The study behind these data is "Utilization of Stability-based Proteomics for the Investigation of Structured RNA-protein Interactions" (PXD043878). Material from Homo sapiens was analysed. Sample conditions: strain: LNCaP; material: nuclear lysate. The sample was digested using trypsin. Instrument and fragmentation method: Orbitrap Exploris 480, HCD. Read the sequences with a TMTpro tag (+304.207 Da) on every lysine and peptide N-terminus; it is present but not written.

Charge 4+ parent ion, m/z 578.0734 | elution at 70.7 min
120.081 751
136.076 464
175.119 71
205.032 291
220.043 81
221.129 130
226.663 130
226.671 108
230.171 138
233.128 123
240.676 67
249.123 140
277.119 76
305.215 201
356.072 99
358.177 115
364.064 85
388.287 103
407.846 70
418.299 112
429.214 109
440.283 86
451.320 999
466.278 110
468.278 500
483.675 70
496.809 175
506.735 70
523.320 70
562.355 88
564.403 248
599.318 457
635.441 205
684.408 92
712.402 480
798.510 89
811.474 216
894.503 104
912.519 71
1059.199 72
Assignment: YMLVTFEEPPYAIK
Confidence in the match: very high
PTMs: only the fixed ones | Molecular formula: C98[13C]14H171N17[15N]4O28S | Calculated monoisotopic mass: 2308.2674 Da | Mass error: -1.3 ppm | Share of listed intensity explained: 74% | From protein: Integrator complex subunit 6 (INTS6, Q9UL03) | Precursor neutral mass: 2308.264 Da | Order not shown by the fragments: F6-E8
Peak identities:
* 451.320 = y1
* 564.403 = y2
* 635.441 = y3
* 798.510 = y4
* 496.809 = y6++
* 468.278 = b1
* 599.318 = b2
* 712.402 = b3
* 811.474 = b4
* 912.519 = b5
* 894.503 = b5-H2O
* 440.283 = a1
* 684.408 = a3
* 221.129 = internal TF-CO
* 249.123 = internal TF
* 277.119 = internal FE
* 358.177 = internal PPY
* 429.214 = internal PPYA
* 120.081 = immonium F
* 136.076 = immonium Y
* 305.215 = intact tag